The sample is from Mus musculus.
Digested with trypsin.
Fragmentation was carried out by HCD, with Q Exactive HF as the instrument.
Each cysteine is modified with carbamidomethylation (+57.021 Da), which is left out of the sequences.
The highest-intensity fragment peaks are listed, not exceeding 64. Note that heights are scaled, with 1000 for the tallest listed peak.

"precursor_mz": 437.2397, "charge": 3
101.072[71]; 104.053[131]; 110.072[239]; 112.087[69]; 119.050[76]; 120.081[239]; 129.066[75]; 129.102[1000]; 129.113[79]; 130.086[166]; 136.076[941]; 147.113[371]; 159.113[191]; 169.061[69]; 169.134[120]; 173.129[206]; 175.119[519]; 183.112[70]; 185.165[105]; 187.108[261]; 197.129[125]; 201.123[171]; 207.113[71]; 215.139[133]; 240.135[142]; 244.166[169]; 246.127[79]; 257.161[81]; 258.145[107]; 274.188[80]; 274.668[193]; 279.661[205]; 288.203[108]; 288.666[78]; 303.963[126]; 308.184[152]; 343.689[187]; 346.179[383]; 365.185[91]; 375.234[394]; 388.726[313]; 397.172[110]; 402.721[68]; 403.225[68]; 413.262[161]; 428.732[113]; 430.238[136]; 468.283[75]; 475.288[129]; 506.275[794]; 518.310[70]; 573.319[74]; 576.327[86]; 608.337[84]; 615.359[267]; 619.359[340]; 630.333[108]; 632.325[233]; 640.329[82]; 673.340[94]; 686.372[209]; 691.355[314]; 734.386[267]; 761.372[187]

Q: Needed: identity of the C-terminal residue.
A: The residue is arginine (R).

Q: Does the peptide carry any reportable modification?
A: No, there is none to report.

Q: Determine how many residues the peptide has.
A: The peptide is 10 residues long.

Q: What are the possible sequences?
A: RQKYDIMTVR, 0.99

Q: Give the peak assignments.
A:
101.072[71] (immonium Q); 104.053[131] (immonium M); 110.072[239] (unknown); 112.087[69] (immonium R-17); 119.050[76] (unknown); 120.081[239] (unknown); 129.066[75] (unknown); 129.102[1000] (unknown); 129.113[79] (a_1); 130.086[166] (unknown); 136.076[941] (immonium Y); 147.113[371] (unknown); 159.113[191] (unknown); 169.061[69] (unknown); 169.134[120] (unknown); 173.129[206] (TV-28 internal); 175.119[519] (y_1); 183.112[70] (TV-18 internal); 185.165[105] (unknown); 187.108[261] (unknown); 197.129[125] (unknown); 201.123[171] (TV internal); 207.113[71] (unknown); 215.139[133] (unknown); 240.135[142] (unknown); 244.166[169] (unknown); 246.127[79] (unknown); 257.161[81] (y_2-17); 258.145[107] (unknown); 274.188[80] (y_2); 274.668[193] (unknown); 279.661[205] (b_4-18^2); 288.203[108] (unknown); 288.666[78] (b_4^2); 303.963[126] (unknown); 308.184[152] (unknown); 343.689[187] (unknown); 346.179[383] (b_5^2); 365.185[91] (unknown); 375.234[394] (y_3); 388.726[313] (unknown); 397.172[110] (unknown); 402.721[68] (b_6^2); 403.225[68] (b_6^2 M+1); 413.262[161] (b_3); 428.732[113] (unknown); 430.238[136] (unknown); 468.283[75] (unknown); 475.288[129] (unknown); 506.275[794] (y_4); 518.310[70] (unknown); 573.319[74] (unknown); 576.327[86] (b_4); 608.337[84] (unknown); 615.359[267] (unknown); 619.359[340] (y_5); 630.333[108] (unknown); 632.325[233] (unknown); 640.329[82] (unknown); 673.340[94] (b_5-18); 686.372[209] (unknown); 691.355[314] (b_5); 734.386[267] (y_6); 761.372[187] (unknown)

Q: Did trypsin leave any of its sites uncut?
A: The enzyme failed to cut after R1 and K3, giving a count of 2.

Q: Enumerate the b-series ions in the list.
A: b3, b4, b5 and b6.

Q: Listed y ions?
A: y1, y2, y3, y4, y5 and y6.

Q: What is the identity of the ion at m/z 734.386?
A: That peak, m/z 734.386, is y_6: the last 6 residues (DIMTVR), charge 1+.